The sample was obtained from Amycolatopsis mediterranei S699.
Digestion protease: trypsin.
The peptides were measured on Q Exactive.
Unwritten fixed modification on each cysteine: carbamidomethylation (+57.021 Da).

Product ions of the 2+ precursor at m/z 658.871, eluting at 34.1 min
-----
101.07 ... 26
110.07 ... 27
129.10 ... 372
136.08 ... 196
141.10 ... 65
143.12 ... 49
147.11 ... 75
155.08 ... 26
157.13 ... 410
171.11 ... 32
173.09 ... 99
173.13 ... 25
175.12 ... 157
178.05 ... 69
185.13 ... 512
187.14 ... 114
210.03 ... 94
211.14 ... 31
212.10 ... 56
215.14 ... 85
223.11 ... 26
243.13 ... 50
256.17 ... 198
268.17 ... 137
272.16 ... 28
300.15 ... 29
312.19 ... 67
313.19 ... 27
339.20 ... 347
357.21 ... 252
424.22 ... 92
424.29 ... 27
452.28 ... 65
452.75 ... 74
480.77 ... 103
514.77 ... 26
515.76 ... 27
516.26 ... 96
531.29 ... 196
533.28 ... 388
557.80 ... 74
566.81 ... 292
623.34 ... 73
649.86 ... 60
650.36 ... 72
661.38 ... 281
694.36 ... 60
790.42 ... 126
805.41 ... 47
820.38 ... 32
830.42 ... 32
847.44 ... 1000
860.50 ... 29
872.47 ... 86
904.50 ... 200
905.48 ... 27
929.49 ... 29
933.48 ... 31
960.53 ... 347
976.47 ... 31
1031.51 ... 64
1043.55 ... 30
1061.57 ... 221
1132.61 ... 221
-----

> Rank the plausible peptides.
ALATIGEKPNFR (99%)

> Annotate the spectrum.
int(IG-CO) 143.12; int(AT-H2O) 155.08; a2 157.13; int(IG) 171.11; int(AT) 173.09; y1 175.12; b2 185.13; int(TI-CO) 187.14; int(PN) 212.10; int(TI) 215.14; b3 256.17; int(TIG) 272.16; int(IGE) 300.15; b4-H2O 339.20; b4 357.21; y7++ 424.22; b5-H2O 452.28; y8++ 480.77; y9++ 531.29; y4 533.28; y10-H2O++ 557.80; y10++ 566.81; parent-H2O++ 649.86; parent-NH3++ 650.36; y5 661.38; y6 790.42; y7-NH3 830.42; y7 847.44; y8 960.53; y9 1061.57; y10 1132.61

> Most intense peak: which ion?
Ion y7 is the peak at m/z 847.44: the last 7 residues (GEKPNFR), charge 1+.